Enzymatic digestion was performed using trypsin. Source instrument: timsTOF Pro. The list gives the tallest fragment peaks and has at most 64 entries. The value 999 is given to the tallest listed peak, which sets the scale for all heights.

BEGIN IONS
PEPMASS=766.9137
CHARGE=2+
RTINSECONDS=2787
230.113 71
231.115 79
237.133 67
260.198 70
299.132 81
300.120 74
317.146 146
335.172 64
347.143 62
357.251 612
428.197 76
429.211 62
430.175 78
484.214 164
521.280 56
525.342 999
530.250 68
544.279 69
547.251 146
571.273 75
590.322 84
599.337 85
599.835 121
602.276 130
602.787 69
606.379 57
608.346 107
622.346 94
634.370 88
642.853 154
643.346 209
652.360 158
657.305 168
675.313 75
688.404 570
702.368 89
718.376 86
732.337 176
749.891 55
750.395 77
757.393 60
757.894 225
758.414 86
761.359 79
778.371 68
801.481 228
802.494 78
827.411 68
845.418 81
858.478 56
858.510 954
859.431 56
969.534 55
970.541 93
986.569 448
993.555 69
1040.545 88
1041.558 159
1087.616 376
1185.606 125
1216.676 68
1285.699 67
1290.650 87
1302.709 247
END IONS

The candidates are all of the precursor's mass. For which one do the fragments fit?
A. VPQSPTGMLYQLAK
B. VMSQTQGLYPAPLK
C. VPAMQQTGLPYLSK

Which one? B, VMSQTQGLYPAPLK.

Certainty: almost certain, 99%
Peak annotations:
- y2, 260.198
- y3, 357.251
- y5, 525.342
- y6, 688.404
- y7, 801.481
- y8, 858.510
- y9, 986.569
- y10, 1087.616
- y11++, 608.346
- y12, 1302.709
- b2, 231.115
- b5, 547.251
- b6, 675.313
- b7, 732.337
- b8, 845.418
- y9-NH3, 969.534
- y11-H2O++, 599.337
- y12-H2O++, 642.853
- y12-NH3++, 643.346
- b4-H2O, 428.197
- b6-H2O, 657.305
- b8-H2O, 827.411
- internal QT, 230.113
- internal SQT, 317.146
- internal YPAP, 429.211
- y11-H2O++ 13C, 599.835